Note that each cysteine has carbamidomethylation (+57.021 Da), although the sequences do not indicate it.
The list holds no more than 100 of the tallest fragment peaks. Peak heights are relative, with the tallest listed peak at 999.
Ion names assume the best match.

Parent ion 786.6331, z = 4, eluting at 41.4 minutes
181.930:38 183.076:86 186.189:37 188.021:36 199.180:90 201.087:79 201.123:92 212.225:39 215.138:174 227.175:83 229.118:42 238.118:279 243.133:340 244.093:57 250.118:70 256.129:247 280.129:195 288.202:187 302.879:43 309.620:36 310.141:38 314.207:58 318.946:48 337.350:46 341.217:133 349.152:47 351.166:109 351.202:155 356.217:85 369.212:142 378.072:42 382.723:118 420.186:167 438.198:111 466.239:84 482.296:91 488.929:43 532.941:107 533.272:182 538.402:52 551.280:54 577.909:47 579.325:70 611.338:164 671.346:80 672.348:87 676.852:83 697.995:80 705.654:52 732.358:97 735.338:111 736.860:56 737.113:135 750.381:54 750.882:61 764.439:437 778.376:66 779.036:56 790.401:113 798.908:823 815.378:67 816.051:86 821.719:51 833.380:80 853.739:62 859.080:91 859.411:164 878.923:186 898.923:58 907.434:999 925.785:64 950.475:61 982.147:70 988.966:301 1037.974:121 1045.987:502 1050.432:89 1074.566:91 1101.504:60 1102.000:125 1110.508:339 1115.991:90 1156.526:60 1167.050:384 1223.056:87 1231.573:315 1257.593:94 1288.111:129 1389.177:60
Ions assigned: b2-H2O = 183.076, internal II-CO = 199.180, b2 = 201.087, internal SI = 201.123, internal IE-CO = 215.138, internal II = 227.175, internal PAS-H2O = 238.118, internal IE = 243.133, internal EN = 244.093, internal PAS = 256.129, b3-H2O = 280.129, internal SII = 314.207, b4-H2O = 351.166, internal IIE = 356.217, internal PASI = 369.212, y6(2+) = 382.723, b5-H2O = 438.198, y3 = 466.239, internal PASII = 482.296, y13(3+) = 532.941, y13(3+) iso1 = 533.272, b6-H2O = 551.280, y4 = 579.325, internal PASIIE = 611.338, y11(2+) = 676.852, y12(2+) = 750.381, y12(2+) iso1 = 750.882, y6 = 764.439, y19(3+) = 778.376, y13-NH3(2+) = 790.401, y13(2+) = 798.908, y21(3+) = 859.080, y21(3+) iso1 = 859.411, y14(2+) = 878.923, y15-NH3(2+) = 898.923, y15(2+) = 907.434, y23(3+) = 925.785, y16(2+) = 988.966, y17(2+) = 1045.987, y18-H2O(2+) = 1101.504, y18-NH3(2+) = 1102.000, y18(2+) = 1110.508, y19(2+) = 1167.050, y20-NH3(2+) = 1223.056, y20(2+) = 1231.573, y21(2+) = 1288.111
Putative IDs:
1. EAPASIIELENYGCPFSRTEDGKIYQR (0.99)
Mods: only the fixed ones
Source protein: Succinate dehydrogenase [ubiquinone] flavoprotein subunit, mitochondrial (CTHT_0057970, G0SCP6)
Measured neutral mass: 3142.503 Da

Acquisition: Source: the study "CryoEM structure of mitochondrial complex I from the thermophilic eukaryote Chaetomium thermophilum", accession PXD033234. Material from Thermochaetoides thermophila was analysed. Recorded for this sample: material: purified mitochondrial complex I. Protease used: trypsin. How were the spectra acquired? On Orbitrap Fusion Lumos, using HCD.